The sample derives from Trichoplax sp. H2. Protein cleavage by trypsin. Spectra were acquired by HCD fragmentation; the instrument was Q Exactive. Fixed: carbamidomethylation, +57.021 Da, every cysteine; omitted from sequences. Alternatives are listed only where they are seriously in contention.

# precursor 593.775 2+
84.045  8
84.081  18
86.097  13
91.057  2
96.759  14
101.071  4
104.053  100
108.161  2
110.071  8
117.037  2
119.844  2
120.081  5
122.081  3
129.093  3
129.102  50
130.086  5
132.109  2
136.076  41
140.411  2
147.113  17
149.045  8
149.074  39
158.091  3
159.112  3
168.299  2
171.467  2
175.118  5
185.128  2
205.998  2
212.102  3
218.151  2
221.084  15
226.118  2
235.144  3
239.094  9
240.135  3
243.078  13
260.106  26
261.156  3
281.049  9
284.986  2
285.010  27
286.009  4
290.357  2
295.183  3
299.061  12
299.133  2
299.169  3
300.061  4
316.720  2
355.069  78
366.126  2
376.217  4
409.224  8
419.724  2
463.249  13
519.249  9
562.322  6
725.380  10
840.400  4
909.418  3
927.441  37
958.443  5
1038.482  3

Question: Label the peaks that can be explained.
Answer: 147.113: y1+; 218.151: y2+; 376.217: y4+; 463.249: y5+; 562.322: y6+; 725.380: y7+; 840.400: y8+; 927.441: y9+; 260.106: b2+; 129.102: y1-H2O+; 130.086: y1-NH3+; 909.418: y9-H2O+; 1038.482: y10-NH3+; 519.249: y10-H2O++; 243.078: b2-NH3+; 84.045: immonium Q-NH3; 84.081: immonium K-NH3; 101.071: immonium Q; 104.053: immonium M; 136.076: immonium Y

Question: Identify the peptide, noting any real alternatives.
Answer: MQSDYVSGTAK
Posterior probability: 0.99

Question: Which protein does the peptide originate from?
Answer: Deoxyribonuclease (TRIADDRAFT_25440, B3RWZ1, Trichoplax adhaerens), residues 233 to 243; the same sequence is also encoded elsewhere (other genes: 1).

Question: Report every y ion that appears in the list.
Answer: y1, y2, y4, y5, y6, y7, y8 and y9.